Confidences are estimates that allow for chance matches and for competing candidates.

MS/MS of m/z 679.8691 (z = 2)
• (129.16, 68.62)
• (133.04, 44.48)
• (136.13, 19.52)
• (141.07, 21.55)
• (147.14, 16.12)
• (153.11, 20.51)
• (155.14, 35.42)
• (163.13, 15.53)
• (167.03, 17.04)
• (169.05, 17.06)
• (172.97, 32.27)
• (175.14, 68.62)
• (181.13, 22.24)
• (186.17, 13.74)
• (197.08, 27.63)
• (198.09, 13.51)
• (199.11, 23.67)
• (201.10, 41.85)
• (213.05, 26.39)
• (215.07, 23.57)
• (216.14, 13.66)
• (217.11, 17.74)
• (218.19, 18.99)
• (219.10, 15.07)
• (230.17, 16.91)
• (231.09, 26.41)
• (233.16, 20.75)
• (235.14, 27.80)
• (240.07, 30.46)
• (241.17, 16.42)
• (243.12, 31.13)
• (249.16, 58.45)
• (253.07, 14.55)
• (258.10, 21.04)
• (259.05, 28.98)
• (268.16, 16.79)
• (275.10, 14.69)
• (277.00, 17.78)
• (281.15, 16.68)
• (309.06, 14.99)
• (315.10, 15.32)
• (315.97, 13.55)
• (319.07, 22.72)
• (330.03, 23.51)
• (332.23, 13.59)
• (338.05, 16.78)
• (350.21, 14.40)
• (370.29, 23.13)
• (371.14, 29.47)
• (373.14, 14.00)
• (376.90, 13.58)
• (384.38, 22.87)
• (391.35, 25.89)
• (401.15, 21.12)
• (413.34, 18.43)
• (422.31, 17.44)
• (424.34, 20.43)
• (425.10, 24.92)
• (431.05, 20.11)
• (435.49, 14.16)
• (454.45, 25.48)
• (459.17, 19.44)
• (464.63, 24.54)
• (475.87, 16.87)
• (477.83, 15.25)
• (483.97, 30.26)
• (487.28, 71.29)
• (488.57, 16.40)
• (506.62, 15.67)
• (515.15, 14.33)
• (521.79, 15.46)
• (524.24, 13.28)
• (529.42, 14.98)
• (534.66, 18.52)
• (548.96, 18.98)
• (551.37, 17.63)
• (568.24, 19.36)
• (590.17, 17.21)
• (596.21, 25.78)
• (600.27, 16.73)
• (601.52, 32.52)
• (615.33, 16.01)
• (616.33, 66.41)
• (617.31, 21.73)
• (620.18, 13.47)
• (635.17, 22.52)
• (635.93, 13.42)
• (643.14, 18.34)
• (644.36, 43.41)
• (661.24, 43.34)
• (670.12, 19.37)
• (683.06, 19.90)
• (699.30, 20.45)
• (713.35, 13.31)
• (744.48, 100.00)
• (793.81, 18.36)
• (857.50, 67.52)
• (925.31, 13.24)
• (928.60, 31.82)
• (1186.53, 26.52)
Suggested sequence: M[Oxidation]LKLLKT[Phospho]IM[Oxidation]R 0.50
Precursor neutral mass: 1357.724 Da
Annotated peaks: {"y1": 175.14, "a2": 233.16, "b2-H2O": 243.12, "b3-H2O": 371.14, "y3": 435.49, "b5": 615.33, "y4": 616.33, "y4 M+1": 617.31, "y5": 744.48, "y6": 857.50}

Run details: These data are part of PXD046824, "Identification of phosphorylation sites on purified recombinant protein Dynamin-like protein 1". Sample origin: Homo sapiens. Sample conditions: material: purified recombinant Drp1 protein; extract: in-gel trypsin digest. Spectra were acquired on Orbitrap Fusion. Fragments were measured at unit resolution, so match them within 0.5 m/z.